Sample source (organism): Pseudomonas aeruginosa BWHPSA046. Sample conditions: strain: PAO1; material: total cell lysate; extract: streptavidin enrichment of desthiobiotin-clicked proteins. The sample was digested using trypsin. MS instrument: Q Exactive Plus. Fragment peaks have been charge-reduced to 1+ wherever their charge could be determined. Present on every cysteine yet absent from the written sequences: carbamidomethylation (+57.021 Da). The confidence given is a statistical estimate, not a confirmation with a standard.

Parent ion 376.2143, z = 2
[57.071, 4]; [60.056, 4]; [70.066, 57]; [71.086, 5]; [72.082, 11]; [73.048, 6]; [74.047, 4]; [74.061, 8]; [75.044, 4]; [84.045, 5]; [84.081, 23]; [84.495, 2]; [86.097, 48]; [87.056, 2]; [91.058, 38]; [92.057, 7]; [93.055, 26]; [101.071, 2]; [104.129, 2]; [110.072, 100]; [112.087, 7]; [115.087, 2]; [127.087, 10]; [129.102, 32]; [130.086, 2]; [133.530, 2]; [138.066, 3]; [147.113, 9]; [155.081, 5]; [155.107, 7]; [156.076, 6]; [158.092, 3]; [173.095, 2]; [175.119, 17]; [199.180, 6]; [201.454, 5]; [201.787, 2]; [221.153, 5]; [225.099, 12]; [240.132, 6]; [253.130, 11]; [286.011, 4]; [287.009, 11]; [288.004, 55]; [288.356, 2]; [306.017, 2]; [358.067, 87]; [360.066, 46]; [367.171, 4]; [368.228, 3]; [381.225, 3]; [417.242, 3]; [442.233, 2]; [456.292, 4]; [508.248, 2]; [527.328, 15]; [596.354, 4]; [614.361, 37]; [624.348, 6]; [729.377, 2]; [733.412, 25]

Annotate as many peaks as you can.
y1: 175.119
y4: 456.292
y5: 527.328
y6: 614.361
b2: 225.099
b4: 367.171
y1-NH3: 158.092
y3-NH3: 368.228
y6-H2O: 596.354
internal AAP: 240.132
imm. P: 70.066
imm. L/I: 86.097
imm. H: 110.072
imm. R-NH3: 112.087

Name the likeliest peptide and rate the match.
#1 HSAAPIR (98%)